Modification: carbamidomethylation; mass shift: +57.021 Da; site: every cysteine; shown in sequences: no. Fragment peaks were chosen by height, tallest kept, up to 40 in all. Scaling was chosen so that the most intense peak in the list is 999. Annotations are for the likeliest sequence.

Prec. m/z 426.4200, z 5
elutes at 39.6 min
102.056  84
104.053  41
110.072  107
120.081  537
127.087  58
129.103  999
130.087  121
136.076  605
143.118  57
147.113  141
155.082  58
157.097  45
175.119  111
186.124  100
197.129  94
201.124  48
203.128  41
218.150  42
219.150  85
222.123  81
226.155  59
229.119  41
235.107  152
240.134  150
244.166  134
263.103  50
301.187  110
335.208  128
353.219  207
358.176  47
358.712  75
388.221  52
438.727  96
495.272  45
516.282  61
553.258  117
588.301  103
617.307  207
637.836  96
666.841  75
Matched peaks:
* 147.11 = y1
* 244.17 = y2
* 301.19 = y3
* 388.22 = y4
* 553.26 = y10^2
* 617.31 = y11^2
* 666.84 = y12^2
* 129.10 = y1-H2O
* 130.09 = y1-NH3
* 226.16 = y2-H2O
* 240.13 = b2-H2O
* 353.22 = b3-H2O
* 516.28 = b4-H2O
* 102.06 = a1
* 127.09 = GP-CO internal
* 155.08 = GP internal
* 235.11 = DF-CO internal
* 263.10 = DF internal
* 120.08 = F immonium
* 136.08 = Y immonium
Rank 1: EKLYDFVKTERDESSGPK, probability 0.90
Formula: C93H146N24O33 | Precursor error: +7.1 ppm | Intensity explained: 73% | Protein: Phosphatidylinositol 3,4,5-trisphosphate 5-phosphatase 1 (INPP5D, Q92835) | Protein's organism: Homo sapiens | Measured neutral mass: 2127.064 Da | Order not shown by the fragments: E1-F6, T9-S14

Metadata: Sampled organism(s): Homo sapiens. Conditions of this sample: material: peripheral blood mononuclear cells; treatment: untreated control; extract: nuclear proteins; method: Q Exactive LC-MS/MS. Protease: trypsin. Frag. method: HCD.